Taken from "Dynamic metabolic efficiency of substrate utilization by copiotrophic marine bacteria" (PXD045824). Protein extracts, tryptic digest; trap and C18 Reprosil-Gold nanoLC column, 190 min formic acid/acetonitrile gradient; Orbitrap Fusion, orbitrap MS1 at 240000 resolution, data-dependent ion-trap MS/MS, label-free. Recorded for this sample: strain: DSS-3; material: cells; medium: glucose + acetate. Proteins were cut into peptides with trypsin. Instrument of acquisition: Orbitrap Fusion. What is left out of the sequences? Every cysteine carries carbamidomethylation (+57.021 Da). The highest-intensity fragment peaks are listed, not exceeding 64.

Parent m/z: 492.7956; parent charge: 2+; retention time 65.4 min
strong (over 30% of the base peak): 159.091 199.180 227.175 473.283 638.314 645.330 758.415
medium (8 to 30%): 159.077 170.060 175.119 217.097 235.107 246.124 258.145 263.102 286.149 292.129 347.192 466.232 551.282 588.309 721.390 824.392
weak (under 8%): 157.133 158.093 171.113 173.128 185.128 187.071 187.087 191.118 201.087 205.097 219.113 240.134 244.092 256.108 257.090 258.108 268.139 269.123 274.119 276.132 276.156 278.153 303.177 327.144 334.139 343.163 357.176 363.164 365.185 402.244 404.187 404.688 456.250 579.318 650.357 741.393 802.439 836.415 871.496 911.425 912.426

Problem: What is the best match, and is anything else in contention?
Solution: LILGDAVQR (confidence 99%)

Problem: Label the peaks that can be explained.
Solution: y(1)-NH3 (158.093) | int. LG (171.113) | y(1) (175.119) | int. DA (187.071) | a(2) (199.180) | b(2) (227.175) | int. GDA (244.092) | y(2)-NH3 (286.149) | y(2) (303.177) | int. GDAV (343.163) | int. LGDA (357.176) | y(3) (402.244) | y(4) (473.283) | y(5) (588.309) | y(6) (645.330) | y(7)-NH3 (741.393) | y(7) (758.415) | y(8) (871.496)
Looks chimeric with: ASWSGFAEK (2+), giving b(2) (159.077) | y(2) (276.156) | y(3) (347.192) | y(5) (551.282) | y(6) (638.314) | y(7) (824.392) | y(8) (911.425)